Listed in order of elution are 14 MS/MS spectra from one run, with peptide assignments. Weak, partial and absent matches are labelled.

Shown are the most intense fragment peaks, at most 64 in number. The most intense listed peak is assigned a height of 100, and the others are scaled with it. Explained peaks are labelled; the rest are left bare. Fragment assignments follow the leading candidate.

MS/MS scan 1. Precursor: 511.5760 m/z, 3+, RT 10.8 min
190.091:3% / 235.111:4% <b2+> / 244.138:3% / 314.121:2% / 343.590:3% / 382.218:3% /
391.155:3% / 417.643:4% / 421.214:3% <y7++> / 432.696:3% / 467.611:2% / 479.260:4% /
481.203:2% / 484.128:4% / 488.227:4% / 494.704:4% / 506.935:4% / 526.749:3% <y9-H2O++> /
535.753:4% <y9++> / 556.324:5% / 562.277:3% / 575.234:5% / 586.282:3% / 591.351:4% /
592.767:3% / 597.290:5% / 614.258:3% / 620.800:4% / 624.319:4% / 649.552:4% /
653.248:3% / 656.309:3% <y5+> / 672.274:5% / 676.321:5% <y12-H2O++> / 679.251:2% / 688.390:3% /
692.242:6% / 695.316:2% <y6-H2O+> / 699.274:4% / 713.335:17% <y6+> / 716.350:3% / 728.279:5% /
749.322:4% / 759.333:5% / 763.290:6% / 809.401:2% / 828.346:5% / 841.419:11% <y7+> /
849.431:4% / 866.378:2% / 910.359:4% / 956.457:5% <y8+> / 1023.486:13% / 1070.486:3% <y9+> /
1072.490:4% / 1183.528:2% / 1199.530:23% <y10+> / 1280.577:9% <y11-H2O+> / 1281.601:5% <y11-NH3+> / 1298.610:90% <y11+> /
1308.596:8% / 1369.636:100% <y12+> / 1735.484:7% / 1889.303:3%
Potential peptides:
#1 YAVENDKGTC[+71.0371]SFK, probability 70%

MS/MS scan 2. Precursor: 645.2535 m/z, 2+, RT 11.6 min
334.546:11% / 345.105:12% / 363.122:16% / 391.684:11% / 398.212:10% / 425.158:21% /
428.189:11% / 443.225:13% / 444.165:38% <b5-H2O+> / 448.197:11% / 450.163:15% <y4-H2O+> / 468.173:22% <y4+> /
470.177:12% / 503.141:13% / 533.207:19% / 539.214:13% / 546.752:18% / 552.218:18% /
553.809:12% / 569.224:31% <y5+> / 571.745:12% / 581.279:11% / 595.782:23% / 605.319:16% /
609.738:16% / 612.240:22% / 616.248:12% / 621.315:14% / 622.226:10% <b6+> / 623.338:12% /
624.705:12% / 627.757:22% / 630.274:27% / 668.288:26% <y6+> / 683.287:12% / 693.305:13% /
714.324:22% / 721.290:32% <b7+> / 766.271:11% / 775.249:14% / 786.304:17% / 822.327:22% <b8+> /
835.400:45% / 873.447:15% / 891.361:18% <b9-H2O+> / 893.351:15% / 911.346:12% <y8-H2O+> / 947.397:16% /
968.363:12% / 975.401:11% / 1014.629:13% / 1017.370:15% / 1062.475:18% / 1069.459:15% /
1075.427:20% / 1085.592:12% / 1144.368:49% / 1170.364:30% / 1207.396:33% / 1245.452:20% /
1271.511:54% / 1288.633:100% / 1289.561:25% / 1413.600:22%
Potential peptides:
#1 SDASTC[+57.0215]VTSTTC[+57.0215], probability 45%

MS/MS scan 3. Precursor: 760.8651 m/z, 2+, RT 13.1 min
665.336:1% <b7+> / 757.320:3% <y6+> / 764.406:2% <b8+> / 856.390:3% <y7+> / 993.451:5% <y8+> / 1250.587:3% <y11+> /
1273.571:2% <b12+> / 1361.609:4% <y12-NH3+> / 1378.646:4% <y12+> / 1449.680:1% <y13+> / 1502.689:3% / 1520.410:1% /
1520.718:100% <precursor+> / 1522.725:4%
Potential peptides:
#1 AAQGTVHVC[+57.0215]FSDTK, probability 99%
Backbone bonds with an ion: 7 of 13; Cleavage: one end was not made by the enzyme; Residues the ladder does not order: G4-V6, C9-D12, T13-K14

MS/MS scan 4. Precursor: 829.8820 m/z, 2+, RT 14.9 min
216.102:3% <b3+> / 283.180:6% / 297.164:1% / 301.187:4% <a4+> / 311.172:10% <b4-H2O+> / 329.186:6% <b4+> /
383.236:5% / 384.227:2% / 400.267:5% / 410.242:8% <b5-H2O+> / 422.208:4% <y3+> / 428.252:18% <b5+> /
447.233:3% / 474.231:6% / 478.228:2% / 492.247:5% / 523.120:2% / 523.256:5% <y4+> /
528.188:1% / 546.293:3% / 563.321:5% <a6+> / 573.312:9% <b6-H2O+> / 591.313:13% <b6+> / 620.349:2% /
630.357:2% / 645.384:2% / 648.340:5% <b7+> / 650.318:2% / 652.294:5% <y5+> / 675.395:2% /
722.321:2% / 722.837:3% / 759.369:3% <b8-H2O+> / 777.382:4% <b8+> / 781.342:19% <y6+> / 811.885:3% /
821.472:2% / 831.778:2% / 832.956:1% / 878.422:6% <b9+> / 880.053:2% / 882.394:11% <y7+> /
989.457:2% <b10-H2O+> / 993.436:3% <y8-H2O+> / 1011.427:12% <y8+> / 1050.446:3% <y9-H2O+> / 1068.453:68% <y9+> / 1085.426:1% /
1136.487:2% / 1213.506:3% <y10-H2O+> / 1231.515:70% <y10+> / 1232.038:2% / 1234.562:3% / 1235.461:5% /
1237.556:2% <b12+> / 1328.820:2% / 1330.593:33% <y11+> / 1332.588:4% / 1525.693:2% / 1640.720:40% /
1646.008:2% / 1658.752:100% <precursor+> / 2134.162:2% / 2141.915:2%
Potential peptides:
#1 GGTIVYGETEETC[+71.0371]TK, probability 65%

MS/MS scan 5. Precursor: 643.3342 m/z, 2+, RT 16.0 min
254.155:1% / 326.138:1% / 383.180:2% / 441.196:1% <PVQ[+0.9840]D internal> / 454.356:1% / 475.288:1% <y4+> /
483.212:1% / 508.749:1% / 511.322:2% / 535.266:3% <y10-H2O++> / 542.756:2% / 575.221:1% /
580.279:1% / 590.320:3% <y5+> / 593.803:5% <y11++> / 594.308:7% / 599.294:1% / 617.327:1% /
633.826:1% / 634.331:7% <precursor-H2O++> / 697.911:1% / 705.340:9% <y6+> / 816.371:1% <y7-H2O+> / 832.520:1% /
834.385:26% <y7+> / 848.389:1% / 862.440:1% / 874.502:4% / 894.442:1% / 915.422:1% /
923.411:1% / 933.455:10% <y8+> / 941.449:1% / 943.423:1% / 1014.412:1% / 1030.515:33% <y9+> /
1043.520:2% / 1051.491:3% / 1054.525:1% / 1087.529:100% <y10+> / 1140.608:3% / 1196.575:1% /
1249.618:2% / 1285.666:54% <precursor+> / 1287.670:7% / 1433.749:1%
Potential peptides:
#1 VVGPVQ[+0.9840]DDQSLK, probability 99%
Backbone bonds with an ion: 8 of 11; Residues the ladder does not order: Q9-K12

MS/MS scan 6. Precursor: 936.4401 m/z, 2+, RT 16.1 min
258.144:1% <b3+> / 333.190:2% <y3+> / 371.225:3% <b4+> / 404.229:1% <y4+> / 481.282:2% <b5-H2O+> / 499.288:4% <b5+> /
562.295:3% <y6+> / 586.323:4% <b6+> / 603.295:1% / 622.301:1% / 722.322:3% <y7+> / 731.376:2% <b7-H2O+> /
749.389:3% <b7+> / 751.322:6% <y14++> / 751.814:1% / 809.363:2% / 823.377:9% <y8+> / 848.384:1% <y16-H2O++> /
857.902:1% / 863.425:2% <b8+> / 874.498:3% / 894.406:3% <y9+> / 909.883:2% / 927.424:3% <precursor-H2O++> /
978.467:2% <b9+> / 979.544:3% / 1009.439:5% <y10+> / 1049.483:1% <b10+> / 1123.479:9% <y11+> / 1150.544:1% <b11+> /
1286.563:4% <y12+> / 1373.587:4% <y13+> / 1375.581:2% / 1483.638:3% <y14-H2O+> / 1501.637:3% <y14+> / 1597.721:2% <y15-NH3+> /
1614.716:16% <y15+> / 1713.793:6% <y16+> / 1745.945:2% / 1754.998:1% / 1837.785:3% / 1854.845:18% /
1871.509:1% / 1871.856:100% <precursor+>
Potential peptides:
#1 SAVIQSYNDATC[+57.0215]GTAGTR, probability 99%
Backbone bonds with an ion: 13 of 17; Cleavage: one end was not made by the enzyme; Residues the ladder does not order: S1-A2, G13-T14, G16-R18

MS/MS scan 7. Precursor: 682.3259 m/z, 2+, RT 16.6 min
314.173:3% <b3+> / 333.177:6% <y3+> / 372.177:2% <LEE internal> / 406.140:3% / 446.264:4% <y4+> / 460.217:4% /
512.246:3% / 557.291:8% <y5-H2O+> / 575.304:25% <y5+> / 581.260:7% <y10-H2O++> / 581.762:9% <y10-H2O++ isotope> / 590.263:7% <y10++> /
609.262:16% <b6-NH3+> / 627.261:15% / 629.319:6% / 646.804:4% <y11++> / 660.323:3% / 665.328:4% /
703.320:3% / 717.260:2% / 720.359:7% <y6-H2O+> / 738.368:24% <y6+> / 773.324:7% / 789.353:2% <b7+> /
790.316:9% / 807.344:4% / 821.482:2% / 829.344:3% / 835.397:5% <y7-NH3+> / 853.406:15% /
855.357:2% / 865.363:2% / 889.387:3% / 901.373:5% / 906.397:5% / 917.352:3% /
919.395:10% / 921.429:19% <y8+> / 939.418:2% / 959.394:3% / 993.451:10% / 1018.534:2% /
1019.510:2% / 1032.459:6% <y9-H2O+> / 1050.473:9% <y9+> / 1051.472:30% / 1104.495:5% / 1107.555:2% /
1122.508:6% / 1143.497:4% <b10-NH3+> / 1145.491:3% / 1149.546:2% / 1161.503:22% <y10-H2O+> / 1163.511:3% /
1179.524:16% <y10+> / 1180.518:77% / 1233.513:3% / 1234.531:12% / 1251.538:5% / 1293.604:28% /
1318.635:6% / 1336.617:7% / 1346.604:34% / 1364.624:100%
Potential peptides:
#1 ALEES[-18.0106]NYELEGK, probability 75%
#2 ALEESNYE[-18.0106]LEGK, probability 10%
Positional isomers that this scan does not fully resolve.
Species: Homo sapiens

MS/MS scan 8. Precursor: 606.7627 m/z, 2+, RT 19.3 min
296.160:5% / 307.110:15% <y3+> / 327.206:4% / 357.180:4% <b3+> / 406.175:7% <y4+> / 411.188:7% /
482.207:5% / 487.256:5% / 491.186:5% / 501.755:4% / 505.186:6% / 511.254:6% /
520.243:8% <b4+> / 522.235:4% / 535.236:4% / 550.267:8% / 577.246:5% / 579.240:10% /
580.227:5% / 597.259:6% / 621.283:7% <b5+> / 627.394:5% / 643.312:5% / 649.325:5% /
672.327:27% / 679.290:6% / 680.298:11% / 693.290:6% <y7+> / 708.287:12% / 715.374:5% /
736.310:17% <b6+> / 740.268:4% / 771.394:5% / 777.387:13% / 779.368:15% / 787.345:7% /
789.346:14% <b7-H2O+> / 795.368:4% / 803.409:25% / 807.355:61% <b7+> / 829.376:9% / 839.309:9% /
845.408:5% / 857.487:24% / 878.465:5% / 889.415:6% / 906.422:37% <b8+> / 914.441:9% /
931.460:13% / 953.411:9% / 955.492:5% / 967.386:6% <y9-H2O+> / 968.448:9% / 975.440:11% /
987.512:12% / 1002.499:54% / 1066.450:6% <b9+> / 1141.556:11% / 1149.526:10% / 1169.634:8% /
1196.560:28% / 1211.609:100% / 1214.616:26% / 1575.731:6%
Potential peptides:
#1 VQEYTDAVC[+57.0215]GA, probability 99%
Backbone bonds with an ion: 7 of 10; Cleavage: one end was not made by the enzyme; Residues the ladder does not order: V1-E3, G10-A11

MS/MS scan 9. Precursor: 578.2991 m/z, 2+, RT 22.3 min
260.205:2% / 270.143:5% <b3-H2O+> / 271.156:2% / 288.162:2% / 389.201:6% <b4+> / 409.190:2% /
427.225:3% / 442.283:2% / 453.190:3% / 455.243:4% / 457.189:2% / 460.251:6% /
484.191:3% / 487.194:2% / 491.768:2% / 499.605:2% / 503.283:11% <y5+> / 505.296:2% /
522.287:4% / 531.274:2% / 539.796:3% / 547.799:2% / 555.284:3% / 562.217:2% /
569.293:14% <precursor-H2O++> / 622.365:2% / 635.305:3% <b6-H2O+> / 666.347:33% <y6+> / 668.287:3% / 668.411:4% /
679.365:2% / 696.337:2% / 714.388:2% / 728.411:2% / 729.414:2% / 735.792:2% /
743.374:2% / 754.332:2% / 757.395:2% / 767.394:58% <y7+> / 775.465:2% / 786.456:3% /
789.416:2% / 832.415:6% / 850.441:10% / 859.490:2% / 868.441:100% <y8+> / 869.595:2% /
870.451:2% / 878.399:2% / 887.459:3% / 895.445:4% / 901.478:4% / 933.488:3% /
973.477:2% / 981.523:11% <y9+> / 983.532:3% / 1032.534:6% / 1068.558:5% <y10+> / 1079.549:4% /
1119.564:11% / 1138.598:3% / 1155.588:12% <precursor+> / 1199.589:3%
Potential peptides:
#1 SSITTYLADGK, probability 99%
Backbone bonds with an ion: 6 of 10; Cleavage: one end was not made by the enzyme; Residues the ladder does not order: L7-K11

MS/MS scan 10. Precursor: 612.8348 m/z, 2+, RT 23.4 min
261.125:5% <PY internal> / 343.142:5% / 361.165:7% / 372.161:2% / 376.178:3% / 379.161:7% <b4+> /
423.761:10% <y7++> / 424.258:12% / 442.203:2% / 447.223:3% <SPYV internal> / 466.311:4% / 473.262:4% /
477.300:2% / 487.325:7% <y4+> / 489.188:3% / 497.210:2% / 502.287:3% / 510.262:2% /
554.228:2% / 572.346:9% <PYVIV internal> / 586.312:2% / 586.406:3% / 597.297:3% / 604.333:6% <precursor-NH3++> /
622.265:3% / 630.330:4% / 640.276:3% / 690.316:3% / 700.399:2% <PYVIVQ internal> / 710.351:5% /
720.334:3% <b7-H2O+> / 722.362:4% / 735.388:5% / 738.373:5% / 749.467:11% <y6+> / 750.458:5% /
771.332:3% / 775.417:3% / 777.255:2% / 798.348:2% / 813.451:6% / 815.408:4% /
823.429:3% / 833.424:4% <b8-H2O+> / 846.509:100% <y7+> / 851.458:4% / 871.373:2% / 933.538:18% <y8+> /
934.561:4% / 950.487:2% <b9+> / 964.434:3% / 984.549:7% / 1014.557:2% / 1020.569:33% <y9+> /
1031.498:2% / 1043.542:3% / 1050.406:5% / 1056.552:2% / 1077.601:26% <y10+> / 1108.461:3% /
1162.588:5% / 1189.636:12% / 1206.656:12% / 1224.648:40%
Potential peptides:
#1 FGSSPYVIVQK, probability 99%
Backbone bonds with an ion: 7 of 10; Cleavage: one end was not made by the enzyme; Residues the ladder does not order: Y6-V7, I8-V9, Q10-K11

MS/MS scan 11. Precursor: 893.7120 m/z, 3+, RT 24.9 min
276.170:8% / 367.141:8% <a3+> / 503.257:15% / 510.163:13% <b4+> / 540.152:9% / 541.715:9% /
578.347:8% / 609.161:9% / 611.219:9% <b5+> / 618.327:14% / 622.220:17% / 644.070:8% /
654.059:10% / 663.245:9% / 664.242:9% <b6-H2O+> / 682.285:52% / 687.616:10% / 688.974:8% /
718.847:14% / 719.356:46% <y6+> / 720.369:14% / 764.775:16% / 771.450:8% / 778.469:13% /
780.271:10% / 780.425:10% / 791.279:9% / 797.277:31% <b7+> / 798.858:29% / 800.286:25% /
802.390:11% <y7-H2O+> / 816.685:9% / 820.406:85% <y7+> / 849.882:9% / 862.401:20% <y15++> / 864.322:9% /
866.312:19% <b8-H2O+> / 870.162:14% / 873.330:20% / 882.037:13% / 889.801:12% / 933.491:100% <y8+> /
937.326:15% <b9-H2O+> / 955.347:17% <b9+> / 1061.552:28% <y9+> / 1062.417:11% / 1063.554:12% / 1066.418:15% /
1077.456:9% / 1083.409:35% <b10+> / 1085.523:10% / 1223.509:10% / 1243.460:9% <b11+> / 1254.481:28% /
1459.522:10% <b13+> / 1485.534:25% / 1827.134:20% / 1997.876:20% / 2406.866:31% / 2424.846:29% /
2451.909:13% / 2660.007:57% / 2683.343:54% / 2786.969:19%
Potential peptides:
#1 SFC[+57.0215]DTADSAQC[+57.0215]TDSAQLTTDNLEK via the M+1 peak, probability 90%
Backbone bonds with an ion: 11 of 23; Residues the ladder does not order: S1-D4, A6-D7, S8-A9, T12-D13, S14-A15, T19-K24

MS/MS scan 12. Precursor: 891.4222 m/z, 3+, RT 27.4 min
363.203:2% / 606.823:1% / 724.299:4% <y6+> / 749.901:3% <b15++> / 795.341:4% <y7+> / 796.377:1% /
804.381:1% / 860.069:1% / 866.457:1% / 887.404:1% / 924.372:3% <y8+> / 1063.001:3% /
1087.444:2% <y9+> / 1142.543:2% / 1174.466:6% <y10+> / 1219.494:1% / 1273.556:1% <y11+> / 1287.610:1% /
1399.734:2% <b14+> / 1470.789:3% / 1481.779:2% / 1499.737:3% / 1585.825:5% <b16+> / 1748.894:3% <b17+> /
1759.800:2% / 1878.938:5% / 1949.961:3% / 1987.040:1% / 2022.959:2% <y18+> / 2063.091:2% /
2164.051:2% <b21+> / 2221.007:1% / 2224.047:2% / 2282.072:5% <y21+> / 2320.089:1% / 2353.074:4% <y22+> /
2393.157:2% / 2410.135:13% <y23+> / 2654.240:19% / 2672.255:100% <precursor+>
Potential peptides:
#1 VYGAGTTPLHLTSTVSYEANTN[+0.9840]SC[+57.0215]K, probability 45%
#2 VYGAGTTPLHLTSTVSYEAN[+0.9840]TNSC[+57.0215]K, probability 45%
Positional isomers that this scan does not fully resolve.

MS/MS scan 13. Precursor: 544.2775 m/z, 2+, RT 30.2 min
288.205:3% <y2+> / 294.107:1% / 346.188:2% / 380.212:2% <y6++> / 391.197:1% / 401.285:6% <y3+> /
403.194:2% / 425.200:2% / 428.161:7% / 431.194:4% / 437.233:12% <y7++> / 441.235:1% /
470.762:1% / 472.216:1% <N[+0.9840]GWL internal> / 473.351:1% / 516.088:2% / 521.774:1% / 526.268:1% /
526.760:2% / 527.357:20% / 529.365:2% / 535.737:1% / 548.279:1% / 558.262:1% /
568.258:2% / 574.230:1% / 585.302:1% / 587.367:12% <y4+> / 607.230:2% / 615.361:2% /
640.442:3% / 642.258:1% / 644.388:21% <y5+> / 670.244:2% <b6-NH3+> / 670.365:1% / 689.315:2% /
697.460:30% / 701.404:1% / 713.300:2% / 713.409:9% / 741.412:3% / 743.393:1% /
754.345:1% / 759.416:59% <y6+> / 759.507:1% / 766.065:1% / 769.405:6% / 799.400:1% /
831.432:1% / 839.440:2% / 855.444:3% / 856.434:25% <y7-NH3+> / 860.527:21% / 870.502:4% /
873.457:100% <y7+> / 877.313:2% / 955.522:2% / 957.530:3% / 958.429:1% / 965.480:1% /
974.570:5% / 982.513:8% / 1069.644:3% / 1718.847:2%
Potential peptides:
#1 DVNN[+0.9840]GWLIR, probability 99%
Backbone bonds with an ion: 6 of 8; Species: Phytophthora nicotianae; Residues the ladder does not order: D1-V2, I8-R9

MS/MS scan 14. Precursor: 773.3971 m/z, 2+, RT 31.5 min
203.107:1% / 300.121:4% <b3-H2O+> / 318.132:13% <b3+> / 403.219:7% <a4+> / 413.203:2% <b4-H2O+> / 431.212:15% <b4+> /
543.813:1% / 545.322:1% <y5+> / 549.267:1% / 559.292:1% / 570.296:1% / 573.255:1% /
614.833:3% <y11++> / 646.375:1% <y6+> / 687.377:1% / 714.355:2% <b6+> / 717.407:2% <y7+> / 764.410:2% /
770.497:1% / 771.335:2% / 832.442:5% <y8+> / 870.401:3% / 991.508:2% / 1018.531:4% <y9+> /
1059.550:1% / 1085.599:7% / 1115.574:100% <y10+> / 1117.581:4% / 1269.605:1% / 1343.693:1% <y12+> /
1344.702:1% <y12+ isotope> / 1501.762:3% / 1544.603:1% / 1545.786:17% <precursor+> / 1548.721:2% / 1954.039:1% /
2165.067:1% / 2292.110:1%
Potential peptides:
#1 TTDIPWDATEAVVK, probability 99%
Backbone bonds with an ion: 8 of 13; Cleavage: one end was not made by the enzyme; Residues the ladder does not order: E10-K14

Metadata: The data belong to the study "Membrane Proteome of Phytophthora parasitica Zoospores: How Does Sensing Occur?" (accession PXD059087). Species sampled: Phytophthora nicotianae. The study asks which membrane proteins of Phytophthora parasitica zoospores could mediate environmental sensing, and whether they are polarized between flagella and cell body. Flagella and cell bodies were separated by vortexing, enriched for membrane proteins, gel-fractionated into bands and analysed by label-free LC-MS/MS in four biological replicates per fraction. Experimental condition: material: zoospore cell body membrane fraction; time: zoospore stage; medium: V8 liquid medium, then 2% water agar for 7 days, zoospores released in water; extract: membrane-enriched (Mem-PER), SDS-PAGE gel band in-gel tryptic digest. Digestion protease: trypsin. The experiment used timsTOF Pro as its mass spectrometer.